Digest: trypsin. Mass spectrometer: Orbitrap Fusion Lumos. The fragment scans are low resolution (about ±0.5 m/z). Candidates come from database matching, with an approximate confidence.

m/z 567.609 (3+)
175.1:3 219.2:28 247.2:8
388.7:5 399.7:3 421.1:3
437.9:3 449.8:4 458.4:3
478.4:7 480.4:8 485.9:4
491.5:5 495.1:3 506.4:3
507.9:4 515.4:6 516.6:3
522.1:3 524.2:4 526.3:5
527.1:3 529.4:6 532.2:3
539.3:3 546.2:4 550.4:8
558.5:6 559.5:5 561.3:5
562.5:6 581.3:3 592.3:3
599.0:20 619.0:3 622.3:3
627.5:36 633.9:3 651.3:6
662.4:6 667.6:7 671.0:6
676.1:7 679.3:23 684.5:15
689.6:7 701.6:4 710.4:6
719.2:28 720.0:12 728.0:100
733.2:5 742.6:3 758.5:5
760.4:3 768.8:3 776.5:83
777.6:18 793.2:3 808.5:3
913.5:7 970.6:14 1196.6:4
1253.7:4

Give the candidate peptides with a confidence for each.
FVSNGPEGHPGANYVR - almost certain, 99%

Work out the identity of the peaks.
175.1 y1 | 219.2 a2 or y3^2 | 247.2 b2 | 550.4 y10^2 | 599.0 y11^2 | 627.5 y12^2 | 662.4 y6-NH3 | 679.3 y6 | 684.5 y13^2 | 719.2 y14-H2O^2 or y14-NH3^2 | 728.0 y14^2 | 758.5 y7-H2O | 776.5 y7 | 913.5 y8 | 970.6 y9 | 1196.6 y11 | 1253.7 y12

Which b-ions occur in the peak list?
b2.

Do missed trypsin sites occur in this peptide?
It has none.

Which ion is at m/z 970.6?
mz=970.6; ion=y9; description=the last 9 residues (GHPGANYVR), charge 1+

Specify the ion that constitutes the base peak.
Ion: y14^2. m/z: 728.0. Corresponds to the last 14 residues (SNGPEGHPGANYVR), charge 2+.